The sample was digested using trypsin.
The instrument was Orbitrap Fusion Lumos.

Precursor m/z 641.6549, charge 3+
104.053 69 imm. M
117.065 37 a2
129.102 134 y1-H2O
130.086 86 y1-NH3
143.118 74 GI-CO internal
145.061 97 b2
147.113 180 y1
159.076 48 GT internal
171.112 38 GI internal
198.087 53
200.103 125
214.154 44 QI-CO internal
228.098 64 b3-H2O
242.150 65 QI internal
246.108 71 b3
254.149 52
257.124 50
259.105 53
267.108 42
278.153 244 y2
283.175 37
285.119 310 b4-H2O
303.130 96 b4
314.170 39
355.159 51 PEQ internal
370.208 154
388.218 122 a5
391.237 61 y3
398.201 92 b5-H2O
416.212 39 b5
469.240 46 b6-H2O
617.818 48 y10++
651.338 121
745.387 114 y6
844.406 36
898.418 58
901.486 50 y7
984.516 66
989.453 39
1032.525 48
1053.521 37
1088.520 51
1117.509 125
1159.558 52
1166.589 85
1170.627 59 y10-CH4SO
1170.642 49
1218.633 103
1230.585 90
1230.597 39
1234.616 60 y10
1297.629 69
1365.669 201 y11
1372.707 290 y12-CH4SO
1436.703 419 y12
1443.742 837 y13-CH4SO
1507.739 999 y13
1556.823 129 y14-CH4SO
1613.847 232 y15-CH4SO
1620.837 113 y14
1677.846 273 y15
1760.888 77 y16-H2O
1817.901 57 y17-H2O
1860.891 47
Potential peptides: {"SGTGIAAMSVM[Oxidation]RPEQIMK": 0.80, "SGTGIAAM[Oxidation]SVMRPEQIMK": 0.20}
Measured neutral mass: 1921.943 Da